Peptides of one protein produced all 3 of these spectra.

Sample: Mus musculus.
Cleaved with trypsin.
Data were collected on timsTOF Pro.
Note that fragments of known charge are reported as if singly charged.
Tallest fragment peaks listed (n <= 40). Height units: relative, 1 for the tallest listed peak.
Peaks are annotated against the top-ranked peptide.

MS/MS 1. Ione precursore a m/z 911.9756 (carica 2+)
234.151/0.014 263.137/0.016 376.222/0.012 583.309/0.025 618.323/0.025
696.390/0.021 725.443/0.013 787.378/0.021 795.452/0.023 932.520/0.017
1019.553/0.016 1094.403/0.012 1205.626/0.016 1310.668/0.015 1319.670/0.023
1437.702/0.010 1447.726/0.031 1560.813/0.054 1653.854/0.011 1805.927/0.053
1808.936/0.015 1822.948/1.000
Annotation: 263.137 [b_2] | 376.222 [b_3] | 583.309 [y_5] | 618.323 [b_5] | 696.390 [y_6] | 787.378 [b_6-NH3] | 795.452 [y_7] | 932.520 [y_8] | 1019.553 [y_9] | 1205.626 [y_10] | 1319.670 [y_11] | 1447.726 [y_12] | 1560.813 [y_13] | 1822.948 [p]
Top hit: VYLQNWSHVLSYVSK (99%)

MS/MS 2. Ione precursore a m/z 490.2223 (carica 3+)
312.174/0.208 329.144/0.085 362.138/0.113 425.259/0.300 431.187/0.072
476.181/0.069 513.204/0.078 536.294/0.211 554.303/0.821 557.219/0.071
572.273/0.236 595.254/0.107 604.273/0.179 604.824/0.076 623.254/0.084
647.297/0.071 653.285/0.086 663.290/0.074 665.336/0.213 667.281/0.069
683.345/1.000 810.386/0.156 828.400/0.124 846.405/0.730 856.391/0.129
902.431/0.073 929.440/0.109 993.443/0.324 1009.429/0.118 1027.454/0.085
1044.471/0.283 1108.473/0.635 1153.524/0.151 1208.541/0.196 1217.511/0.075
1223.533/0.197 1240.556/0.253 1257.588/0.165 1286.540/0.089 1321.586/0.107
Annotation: 312.174 [y_2] | 329.144 [NVD internal] | 362.138 [VDM(+15.99) internal] | 425.259 [y_3] | 476.181 [NVDM(+15.99) internal] | 536.294 [y_4-H2O] | 554.303 [y_4] | 572.273 [y_9-CH4SO++] | 595.254 [a_5] | 604.273 [y_9++] | 623.254 [b_5] | 665.336 [y_5-H2O] | 683.345 [y_5] | 828.400 [y_6-H2O] | 846.405 [y_6] | 929.440 [y_7-CH4SO] | 993.443 [y_7] | 1044.471 [y_8-CH4SO] | 1108.473 [y_8] | 1257.588 [y_10-CH4SO] | 1321.586 [y_10]
Top hit: FNVDM(+15.99)YEEIHR (99%)

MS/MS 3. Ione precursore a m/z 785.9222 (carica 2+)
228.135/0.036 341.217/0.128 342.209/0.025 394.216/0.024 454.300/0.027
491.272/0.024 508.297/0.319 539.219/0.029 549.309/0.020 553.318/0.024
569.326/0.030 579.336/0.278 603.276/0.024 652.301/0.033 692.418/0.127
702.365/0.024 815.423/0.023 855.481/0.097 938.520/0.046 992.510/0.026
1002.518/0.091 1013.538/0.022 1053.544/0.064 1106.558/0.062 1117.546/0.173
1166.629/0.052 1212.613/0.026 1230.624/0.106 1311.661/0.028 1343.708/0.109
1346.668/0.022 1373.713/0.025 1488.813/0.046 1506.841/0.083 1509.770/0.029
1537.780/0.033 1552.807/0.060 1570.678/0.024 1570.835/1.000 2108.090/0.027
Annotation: 228.135 [b_2] | 341.217 [b_3] | 394.216 [y_3-NH3] | 454.300 [b_4] | 491.272 [y_4-NH3] | 508.297 [y_4] | 539.219 [LDM(+15.99)Y internal] | 569.326 [b_5] | 579.336 [y_5] | 692.418 [y_6] | 815.423 [b_7-CH4SO] | 855.481 [y_7] | 938.520 [y_8-CH4SO] | 992.510 [b_8] | 1002.518 [y_8] | 1053.544 [y_9-CH4SO] | 1117.546 [y_9] | 1166.629 [y_10-CH4SO] | 1212.613 [y_10-H2O] | 1230.624 [y_10] | 1343.708 [y_11] | 1570.835 [p]
Top hit: NLLLDM(+15.99)YLAPHVR (99%)

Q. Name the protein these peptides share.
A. COP9 signalosome complex subunit 1 (Gps1, Q99LD4).

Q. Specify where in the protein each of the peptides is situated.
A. FNVDMYEEIHR (70-80), VYLQNWSHVLSYVSK (190-204), NLLLDMYLAPHVR (331-343).

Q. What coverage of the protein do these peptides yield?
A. The coverage comes to 39 of 471 residues, or 8%.